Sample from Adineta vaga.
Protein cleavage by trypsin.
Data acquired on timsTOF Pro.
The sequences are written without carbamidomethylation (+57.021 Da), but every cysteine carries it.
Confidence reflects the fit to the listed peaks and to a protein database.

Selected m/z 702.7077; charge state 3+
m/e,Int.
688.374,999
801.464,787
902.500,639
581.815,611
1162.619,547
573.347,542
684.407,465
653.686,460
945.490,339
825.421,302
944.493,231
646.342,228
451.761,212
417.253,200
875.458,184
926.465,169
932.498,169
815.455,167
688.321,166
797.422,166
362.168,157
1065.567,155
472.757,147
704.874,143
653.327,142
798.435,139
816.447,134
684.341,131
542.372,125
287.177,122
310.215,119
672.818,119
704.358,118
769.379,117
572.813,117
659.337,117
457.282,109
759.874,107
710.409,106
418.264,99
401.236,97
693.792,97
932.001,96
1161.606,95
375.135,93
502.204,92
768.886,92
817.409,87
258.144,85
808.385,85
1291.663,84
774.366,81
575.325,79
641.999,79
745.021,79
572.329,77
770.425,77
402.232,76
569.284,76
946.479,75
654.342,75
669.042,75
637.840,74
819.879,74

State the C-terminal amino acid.
R = arginine.

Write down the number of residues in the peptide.
It contains 18 residues.

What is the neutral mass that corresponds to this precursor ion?
Subtract 1.00728 from the m/z and multiply the result by 3: 2105.101 Da.

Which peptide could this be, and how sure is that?
FPLVLNMEPYTLDGVNKR - 0.99

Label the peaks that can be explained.
688.374 y6; 801.464 y7; 902.500 y8; 581.815 y10^2+; 1162.619 y10; 573.347 y5; 684.407 b6; 653.686 y17^3+; 825.421 y14^2+; 944.493 b8; 646.342 y11^2+; 451.761 y8^2+; 417.253 y3; 926.465 b8-H2O; 815.455 b7; 1065.567 y9; 798.435 b7-NH3; 287.177 y5^2+; 310.215 internal PLV; 572.813 y10-H2O^2+; 457.282 b4; 759.874 y13-H2O^2+; 401.236 y7^2+; 375.135 internal NME; 768.886 y13^2+; 1291.663 y11